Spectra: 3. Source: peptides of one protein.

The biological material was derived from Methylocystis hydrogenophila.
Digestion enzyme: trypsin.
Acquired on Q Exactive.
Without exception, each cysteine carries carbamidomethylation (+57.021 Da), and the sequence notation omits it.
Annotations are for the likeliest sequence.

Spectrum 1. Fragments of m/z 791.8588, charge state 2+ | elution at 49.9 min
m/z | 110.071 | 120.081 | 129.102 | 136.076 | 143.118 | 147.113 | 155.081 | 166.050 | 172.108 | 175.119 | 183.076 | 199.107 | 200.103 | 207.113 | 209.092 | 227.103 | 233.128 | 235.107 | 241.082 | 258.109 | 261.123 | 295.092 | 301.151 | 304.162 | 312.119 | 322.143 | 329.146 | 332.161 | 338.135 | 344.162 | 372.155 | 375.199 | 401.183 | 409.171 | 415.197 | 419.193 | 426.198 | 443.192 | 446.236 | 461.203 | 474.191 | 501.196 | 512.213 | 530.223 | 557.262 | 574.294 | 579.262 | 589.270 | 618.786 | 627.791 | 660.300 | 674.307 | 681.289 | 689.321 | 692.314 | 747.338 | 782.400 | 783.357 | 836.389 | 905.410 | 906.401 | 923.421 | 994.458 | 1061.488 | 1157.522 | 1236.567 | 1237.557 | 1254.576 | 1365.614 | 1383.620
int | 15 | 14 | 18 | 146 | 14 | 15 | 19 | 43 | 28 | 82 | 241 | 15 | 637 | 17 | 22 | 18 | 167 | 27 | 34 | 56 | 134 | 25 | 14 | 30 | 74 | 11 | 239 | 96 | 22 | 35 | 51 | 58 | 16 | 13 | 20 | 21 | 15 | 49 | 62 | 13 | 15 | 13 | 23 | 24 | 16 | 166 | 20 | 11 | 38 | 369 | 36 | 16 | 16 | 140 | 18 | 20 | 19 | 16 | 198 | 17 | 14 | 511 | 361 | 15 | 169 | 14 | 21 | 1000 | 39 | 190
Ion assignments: 1254.58 y11, 200.10 b2, 923.42 y8, 627.79 y11^2+, 994.46 y9, 183.08 b2-17, 329.15 b3, 836.39 y7, 1383.62 y12, 1157.52 y10, 233.13 internal-PY-28, 574.29 y5, 136.08 immonium Y, 689.32 y6, 261.12 internal-PY, 332.16 internal-PYA, 175.12 y1, 312.12 b3-17, 446.24 y4, 375.20 y3, 258.11 internal-QE, 1365.61 y12-18, 618.79 y11-18^2+, 660.30 b6, 304.16 y2, 172.11 a2, 235.11 internal-YA, 209.09 internal-EP-18, 1237.56 y11-17, 419.19 internal-PYAS, 579.26 y10^2+, 747.34 b7, 692.31 y12^2+, 227.10 internal-EP, 207.11 internal-YA-28, 905.41 y8-18, 681.29 internal-PYASFD, 557.26 y5-17, 199.11 internal-EP-28, 426.20 b4, 906.40 y8-17, 120.08 immonium F, 1236.57 y11-18, 301.15 a3, 461.20 internal-EPYA, 409.17 b4-17
Putative peptide: AQEPYASFDQAAER (confident)

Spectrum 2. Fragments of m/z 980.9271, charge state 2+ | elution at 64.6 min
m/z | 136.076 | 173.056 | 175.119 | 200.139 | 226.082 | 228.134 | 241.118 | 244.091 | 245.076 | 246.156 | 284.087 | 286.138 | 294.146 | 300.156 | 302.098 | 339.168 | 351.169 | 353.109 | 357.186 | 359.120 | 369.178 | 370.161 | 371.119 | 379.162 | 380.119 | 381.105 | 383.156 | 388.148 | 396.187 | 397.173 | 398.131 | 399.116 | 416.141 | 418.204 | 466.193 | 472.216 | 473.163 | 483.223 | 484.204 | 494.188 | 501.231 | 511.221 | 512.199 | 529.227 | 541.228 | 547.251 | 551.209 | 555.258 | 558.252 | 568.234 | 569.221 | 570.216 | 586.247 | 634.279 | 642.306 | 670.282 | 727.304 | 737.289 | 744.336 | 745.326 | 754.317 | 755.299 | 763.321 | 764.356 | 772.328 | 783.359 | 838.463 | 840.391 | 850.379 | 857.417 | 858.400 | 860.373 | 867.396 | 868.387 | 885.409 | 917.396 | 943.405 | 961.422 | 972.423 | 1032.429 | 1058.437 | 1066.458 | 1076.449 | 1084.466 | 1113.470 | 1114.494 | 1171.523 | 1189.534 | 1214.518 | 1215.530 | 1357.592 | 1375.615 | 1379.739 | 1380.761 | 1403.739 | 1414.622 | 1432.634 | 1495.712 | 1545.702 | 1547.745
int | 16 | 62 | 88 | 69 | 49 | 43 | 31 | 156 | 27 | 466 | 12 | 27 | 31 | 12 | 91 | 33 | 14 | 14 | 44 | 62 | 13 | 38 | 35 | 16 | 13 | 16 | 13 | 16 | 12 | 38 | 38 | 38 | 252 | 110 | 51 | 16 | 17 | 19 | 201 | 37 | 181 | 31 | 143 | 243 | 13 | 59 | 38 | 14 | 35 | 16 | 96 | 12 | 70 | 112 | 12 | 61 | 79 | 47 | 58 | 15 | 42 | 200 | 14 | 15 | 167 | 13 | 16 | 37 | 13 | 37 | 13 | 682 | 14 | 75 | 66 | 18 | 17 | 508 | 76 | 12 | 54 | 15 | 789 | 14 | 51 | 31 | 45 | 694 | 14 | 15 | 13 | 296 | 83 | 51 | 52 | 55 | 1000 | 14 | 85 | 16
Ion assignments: 1432.63 y13, 1076.45 y10, 1189.53 y11, 860.37 y8, 961.42 y9, 246.16 y2, 1375.62 y12, 416.14 b4, 529.23 b5, 755.30 b7-17, 501.23 a5, 772.33 b7, 244.09 internal-EN, 512.20 b5-17, 634.28 y6, 418.20 y4, 569.22 b6-17, 302.10 b3, 175.12 y1, 972.42 prec-17^2+, 868.39 b8-17, 586.25 b6, 200.14 internal-NI-28, 885.41 b8, 173.06 b2, 359.12 internal-DEN, 547.25 y5, 744.34 a7, 1414.62 b13, 1058.44 y10-18, 226.08 internal-EN-18, 1171.52 y11-18, 228.13 internal-NI, 754.32 b7-18, 398.13 b4-18, 399.12 b4-17, 857.42 a8, 558.25 a6, 245.08 internal-DE, 943.41 y9-18, 568.23 b6-18, 472.22 internal-GWID, 388.15 a4, 764.36 y14-18^2+, 763.32 y7, 1084.47 b10-17, 867.40 b8-18, 1357.59 y12-18, 284.09 b3-18
Putative peptide: GDENIGWIDTPESEGDAR (confident)

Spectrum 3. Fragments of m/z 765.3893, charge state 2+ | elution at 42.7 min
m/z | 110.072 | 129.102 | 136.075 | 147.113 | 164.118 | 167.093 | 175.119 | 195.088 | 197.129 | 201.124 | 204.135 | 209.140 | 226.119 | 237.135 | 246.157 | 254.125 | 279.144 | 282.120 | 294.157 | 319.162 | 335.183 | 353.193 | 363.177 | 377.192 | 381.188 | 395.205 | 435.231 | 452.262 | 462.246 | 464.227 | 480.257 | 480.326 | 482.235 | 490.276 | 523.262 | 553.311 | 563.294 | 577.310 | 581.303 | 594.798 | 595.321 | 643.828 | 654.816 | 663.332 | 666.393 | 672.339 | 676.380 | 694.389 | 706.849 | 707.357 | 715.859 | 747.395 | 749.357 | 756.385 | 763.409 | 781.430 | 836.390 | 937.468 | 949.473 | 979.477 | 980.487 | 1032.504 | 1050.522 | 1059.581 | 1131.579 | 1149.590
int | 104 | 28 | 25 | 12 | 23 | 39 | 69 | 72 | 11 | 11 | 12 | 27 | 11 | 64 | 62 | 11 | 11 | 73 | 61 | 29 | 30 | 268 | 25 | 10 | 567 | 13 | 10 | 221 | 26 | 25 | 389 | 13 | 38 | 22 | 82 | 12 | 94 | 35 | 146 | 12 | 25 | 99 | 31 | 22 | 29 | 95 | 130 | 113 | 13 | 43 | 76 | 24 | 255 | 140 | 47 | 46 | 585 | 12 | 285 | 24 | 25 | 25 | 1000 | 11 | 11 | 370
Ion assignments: 1050.52 y10, 836.39 y8, 381.19 b4, 480.26 b5, 1149.59 y11, 949.47 y9, 353.19 a4, 749.36 y7, 452.26 a5, 581.30 b6, 756.39 prec-18^2+, 676.38 b7-18, 694.39 b7, 110.07 immonium H, 643.83 y12^2+, 672.34 y13^2+, 563.29 b6-18, 523.26 y5, 715.86 y14^2+, 282.12 internal-SGH, 195.09 internal-GH, 175.12 y1, 237.14 internal-HV, 294.16 internal-GHV, 763.41 b8-18, 167.09 internal-GH-28, 666.39 a7, 209.14 internal-HV-28, 462.25 b5-18, 363.18 b4-18, 1032.50 y10-18, 663.33 y13-18^2+, 706.85 y14-18^2+, 395.21 internal-GHVT, 553.31 a6, 201.12 internal-VT, 226.12 b3-18, 1131.58 y11-18
Putative peptide: VSGHVTISPEGSGFR (confident)

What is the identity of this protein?
Ribosome hibernation promoting factor (raiA, A0A3G8M7T4, Methylocystis rosea).

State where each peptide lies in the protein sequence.
VSGHVTISPEGSGFR (36-50), AQEPYASFDQAAER (69-82), GDENIGWIDTPESEGDAR (180-197).

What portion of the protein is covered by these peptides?
Coverage by residue: 47 of 197 (24%).